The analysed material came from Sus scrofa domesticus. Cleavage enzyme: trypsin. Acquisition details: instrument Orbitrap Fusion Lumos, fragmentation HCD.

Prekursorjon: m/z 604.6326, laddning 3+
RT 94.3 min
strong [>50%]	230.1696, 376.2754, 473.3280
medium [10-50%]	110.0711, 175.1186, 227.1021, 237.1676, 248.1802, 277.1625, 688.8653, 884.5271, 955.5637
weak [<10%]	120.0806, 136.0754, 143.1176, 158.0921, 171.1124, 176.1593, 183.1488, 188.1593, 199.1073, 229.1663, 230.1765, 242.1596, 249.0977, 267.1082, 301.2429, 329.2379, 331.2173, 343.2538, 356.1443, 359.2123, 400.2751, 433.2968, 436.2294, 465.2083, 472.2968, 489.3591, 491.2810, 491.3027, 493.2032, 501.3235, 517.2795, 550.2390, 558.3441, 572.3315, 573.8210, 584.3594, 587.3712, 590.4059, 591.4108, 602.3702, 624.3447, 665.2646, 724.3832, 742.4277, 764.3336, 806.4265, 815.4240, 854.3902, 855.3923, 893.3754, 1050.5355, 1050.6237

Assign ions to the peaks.
175.1186 [y1 +R], 550.2390 [y4 +C(+57.02)QS], 665.2646 [y5 +D], 764.3336 [y6 +V], 893.3754 [y7 +E], 331.2173 [b1 +(+229.16)-T], 501.3235 [b3 +LG], 602.3702 [b4 +T], 806.4265 [b6 +M(+15.99)G], 158.0921 [y1-NH3], 267.1082 [y4-NH3++], 584.3594 [b4-H2O], 742.4277 [b6-CH4SO], 473.3280 [a3], 230.1696 [cleaved tag]

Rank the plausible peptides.
(+229.16)-TLGTM(+15.99)GLEVDC(+57.02)QSR [99%]